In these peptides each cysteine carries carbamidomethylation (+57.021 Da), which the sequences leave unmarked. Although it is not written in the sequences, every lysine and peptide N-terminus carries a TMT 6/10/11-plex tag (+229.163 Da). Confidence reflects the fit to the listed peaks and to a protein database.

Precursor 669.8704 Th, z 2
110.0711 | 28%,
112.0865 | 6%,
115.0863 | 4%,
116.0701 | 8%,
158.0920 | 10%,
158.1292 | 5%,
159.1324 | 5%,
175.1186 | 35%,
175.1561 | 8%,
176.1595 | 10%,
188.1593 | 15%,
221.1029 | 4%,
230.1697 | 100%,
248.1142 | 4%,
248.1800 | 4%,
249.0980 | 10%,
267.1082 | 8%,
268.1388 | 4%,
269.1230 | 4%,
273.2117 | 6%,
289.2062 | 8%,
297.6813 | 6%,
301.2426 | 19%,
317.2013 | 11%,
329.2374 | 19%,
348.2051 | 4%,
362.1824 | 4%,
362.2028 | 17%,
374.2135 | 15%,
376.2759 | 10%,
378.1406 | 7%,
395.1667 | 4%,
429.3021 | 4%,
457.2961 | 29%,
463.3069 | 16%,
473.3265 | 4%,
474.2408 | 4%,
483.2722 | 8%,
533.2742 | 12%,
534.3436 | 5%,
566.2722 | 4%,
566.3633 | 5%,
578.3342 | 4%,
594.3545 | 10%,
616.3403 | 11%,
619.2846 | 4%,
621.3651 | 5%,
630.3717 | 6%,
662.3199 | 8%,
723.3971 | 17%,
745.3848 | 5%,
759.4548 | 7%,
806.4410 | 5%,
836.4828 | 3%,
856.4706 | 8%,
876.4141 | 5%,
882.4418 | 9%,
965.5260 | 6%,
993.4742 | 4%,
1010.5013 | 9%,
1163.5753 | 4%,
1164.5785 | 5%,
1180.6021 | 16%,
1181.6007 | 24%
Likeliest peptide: VQHELEAQR
How sure: confident
Modifications: only the fixed ones; Explained intensity: 55%; Bond coverage: 7 of 8; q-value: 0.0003; Organism: Homo sapiens; Neutral mass: 1337.726 Da
Peak assignments: 110.0711 (immonium H), 112.0865 (immonium R-NH3), 158.0920 (y1-NH3), 175.1186 (y1), 230.1697 (tag ion), 301.2426 (a1), 329.2374 (b1), 362.2028 (b4^2), 374.2135 (y3), 395.1667 (QHE internal), 429.3021 (a2), 457.2961 (b2), 566.3633 (a3), 594.3545 (b3), 616.3403 (y5), 723.3971 (b4), 745.3848 (y6), 836.4828 (b5), 882.4418 (y7), 965.5260 (b6), 993.4742 (y8-NH3), 1010.5013 (y8)

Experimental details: Sample organism: Homo sapiens. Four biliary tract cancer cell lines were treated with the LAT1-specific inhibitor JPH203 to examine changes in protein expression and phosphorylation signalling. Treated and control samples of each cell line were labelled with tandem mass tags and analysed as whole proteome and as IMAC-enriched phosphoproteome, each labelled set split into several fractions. Experimental condition: strain: KKU-213; material: biliary tract cancer cells; extract: whole proteome. The protease used was trypsin. Tandem mass spectra were obtained on Q Exactive.